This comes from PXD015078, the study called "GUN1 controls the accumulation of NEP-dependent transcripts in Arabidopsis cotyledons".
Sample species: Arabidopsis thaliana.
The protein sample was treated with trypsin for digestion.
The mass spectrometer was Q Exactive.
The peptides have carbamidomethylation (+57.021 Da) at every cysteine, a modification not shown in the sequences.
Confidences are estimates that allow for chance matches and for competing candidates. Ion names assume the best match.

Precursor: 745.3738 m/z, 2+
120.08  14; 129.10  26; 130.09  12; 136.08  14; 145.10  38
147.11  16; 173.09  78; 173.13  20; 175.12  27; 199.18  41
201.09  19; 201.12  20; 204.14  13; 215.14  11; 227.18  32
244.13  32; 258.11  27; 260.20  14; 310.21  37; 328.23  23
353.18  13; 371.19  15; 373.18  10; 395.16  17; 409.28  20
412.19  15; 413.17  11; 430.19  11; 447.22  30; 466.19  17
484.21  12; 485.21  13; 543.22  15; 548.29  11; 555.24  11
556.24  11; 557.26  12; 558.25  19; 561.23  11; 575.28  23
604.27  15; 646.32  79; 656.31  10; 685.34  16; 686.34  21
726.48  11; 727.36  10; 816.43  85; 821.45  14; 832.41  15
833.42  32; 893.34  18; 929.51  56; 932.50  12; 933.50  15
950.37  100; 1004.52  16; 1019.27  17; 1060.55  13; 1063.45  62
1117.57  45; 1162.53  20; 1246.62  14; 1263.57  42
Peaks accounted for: 147.11: y(1) +K, 204.14: y(2) +G, 447.22: y(4) +NE, 575.28: y(5) +Q, 646.32: y(6) +A, 816.43: y(8) +AV, 929.51: y(9) +L, 1060.55: y(10) +M, 1117.57: y(11) +G, 1246.62: y(12) +E, 173.09: b(2) +TA, 244.13: b(3) +A, 373.18: b(4) +E, 430.19: b(5) +G, 561.23: b(6) +M, 129.10: y(1)-H2O, 130.09: y(1)-NH3, 558.25: y(5)-NH3, 686.34: y(14)-NH3(2+), 412.19: b(5)-H2O, 543.22: b(6)-H2O, 656.31: b(7)-H2O, 727.36: b(8)-H2O, 145.10: a(2), 201.09: internal AE, 258.11: internal AEG
Rank 1: TAAEGMLAVAQNEGK - confident
PTMs: none | Mass error: +5.9 ppm | Share of listed intensity explained: 47% | Cleavages seen: 11 of 14 | Species: Arabidopsis thaliana | Observed mass: 1488.733 Da | Residues the ladder does not order: T1-A2, A8-V9, N12-E13